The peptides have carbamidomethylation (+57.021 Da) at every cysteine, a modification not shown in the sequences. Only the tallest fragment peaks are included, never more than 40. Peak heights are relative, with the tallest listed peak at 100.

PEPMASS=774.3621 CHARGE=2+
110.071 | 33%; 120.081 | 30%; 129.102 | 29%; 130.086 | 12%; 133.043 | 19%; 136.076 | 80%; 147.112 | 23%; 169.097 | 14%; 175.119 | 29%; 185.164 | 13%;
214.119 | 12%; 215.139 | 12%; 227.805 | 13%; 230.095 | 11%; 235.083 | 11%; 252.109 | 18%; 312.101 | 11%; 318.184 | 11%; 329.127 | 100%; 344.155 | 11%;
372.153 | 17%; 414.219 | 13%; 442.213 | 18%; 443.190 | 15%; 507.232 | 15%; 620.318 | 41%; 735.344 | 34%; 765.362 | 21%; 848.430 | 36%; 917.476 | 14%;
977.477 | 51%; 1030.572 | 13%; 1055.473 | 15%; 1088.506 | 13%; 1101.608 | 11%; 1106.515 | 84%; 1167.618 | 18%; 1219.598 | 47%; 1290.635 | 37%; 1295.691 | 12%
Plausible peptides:
#1 CPALEELDLTACR (0.99)
Mods: only the fixed ones | Elemental formula: C63H106N18O23S2 | Monoisotopic mass: 1546.7120 Da | Explained intensity: 58% | Organism: Mus musculus
Matched peaks: 329.127 [b3] | 1106.515 [y9] | 977.477 [y8] | 1219.598 [y10] | 620.318 [y5] | 1290.635 [y11] | 848.430 [y7] | 735.344 [y6] | 175.119 [y1] | 765.362 [precursor-H2O++] | 133.043 [a1] | 442.213 [b4] | 507.232 [y4] | 169.097 [int PA] | 414.219 [a4] | 1088.506 [y9-H2O] | 215.139 [int LT] | 230.095 [a2]

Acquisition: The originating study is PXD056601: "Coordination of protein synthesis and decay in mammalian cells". The specimen is from Mus musculus. Protease for the digest: trypsin. The spectra come from Orbitrap Exploris 480, and fragmentation was by HCD.